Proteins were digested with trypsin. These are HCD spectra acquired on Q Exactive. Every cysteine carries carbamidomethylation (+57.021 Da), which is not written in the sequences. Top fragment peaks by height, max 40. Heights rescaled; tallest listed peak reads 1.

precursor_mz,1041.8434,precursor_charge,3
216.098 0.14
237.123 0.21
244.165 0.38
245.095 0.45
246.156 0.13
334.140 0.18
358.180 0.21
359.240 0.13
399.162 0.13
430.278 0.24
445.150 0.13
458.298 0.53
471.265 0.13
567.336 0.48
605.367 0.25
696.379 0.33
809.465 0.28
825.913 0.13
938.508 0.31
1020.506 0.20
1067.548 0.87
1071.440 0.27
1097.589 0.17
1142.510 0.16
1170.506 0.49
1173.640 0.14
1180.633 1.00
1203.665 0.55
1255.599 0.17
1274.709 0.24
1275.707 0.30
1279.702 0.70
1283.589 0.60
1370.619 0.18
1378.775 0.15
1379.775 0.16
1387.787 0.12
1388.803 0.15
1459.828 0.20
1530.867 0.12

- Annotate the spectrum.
  m/z 1180.633: y10
m/z 1067.548: y9
m/z 1279.702: y11
m/z 1283.589: b11
m/z 1170.506: b10
m/z 567.336: y5
m/z 696.379: y6
m/z 938.508: y8
m/z 809.465: y7
m/z 1071.440: b9
m/z 430.278: y4
m/z 237.123: a2
m/z 1020.506: p-CH4SO+++
m/z 1370.619: b12
m/z 1255.599: a11
m/z 1142.510: a10
m/z 1379.775: y12 13C
m/z 1378.775: y12
m/z 359.240: y3
m/z 246.156: y2

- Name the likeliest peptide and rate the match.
  TYDTDRDGFVISGGGGM[+15.9949]VVIEELEHALAR
P(correct): 0.99

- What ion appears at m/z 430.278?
  m/z 430.278 is due to y4, that is, the last 4 residues (ALAR), charge 1+.